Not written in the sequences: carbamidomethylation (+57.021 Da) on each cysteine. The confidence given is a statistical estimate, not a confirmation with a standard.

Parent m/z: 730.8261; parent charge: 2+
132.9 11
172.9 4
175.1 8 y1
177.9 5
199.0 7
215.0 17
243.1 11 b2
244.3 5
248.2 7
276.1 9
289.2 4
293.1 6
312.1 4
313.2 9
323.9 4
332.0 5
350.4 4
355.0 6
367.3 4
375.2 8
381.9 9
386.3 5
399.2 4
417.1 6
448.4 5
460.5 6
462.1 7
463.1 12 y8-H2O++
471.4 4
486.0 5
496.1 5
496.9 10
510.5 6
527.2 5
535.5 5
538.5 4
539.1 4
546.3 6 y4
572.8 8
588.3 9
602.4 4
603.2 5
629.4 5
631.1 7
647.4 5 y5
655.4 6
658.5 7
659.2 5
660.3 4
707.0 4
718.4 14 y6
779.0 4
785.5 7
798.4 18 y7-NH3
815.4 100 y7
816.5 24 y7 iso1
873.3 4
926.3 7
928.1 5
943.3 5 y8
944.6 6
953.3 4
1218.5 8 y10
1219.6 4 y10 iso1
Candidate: LEDCQPATENQR (almost certain, 99%)
Chemical formula: C57H93N19O24S
Calculated mass: 1459.6362 Da
Cleavages seen: 7 of 11
Organism: Rattus norvegicus
Order not fixed by the main ion series: L1-E2, D3-C4, E9-Q11

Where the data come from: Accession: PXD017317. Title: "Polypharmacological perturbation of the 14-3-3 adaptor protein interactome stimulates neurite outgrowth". organism=Rattus norvegicus. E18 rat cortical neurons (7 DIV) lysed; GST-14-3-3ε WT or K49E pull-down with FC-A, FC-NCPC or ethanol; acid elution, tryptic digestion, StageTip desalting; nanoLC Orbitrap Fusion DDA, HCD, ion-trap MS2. Protein cleavage by trypsin. Data acquired on Orbitrap Fusion. Fragment tolerance: 0.5 m/z.